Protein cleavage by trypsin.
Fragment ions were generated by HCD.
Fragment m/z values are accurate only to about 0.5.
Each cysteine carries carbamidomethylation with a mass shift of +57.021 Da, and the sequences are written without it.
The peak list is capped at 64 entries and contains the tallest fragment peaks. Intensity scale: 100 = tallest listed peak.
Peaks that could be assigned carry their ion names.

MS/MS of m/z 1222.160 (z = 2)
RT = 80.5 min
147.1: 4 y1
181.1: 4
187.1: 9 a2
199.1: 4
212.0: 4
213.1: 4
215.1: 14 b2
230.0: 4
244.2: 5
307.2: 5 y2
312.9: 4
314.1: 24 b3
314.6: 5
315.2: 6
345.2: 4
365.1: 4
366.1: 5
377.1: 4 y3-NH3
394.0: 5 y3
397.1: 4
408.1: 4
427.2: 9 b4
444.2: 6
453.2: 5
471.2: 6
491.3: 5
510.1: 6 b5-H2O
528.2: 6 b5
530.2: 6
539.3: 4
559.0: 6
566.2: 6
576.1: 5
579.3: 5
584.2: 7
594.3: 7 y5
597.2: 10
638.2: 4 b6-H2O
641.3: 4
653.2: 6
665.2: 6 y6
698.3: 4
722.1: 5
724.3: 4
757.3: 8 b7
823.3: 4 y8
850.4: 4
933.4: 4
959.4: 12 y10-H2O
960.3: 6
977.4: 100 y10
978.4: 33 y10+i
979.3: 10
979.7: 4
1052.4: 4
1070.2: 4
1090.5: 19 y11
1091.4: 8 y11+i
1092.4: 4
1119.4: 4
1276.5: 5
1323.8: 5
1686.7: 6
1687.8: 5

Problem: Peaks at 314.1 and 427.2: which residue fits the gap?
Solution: Observed difference: 113.1. Matching residue: leucine or isoleucine (L/I). Residue mass: 113.1.

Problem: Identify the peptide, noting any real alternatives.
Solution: DVVLTQTPLSLSVIPGGTASISCK - secure, 99%

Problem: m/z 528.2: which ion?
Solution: m/z 528.2 is b5: the first 5 residues (DVVLT), charge 1+.

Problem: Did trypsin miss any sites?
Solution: The peptide contains none.

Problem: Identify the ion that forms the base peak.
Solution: The identity of the m/z 977.4 peak is y10: the last 10 residues (PGGTASISCK), charge 1+.

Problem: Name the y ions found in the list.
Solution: y1, y2, y3, y5, y6, y8, y10 and y11.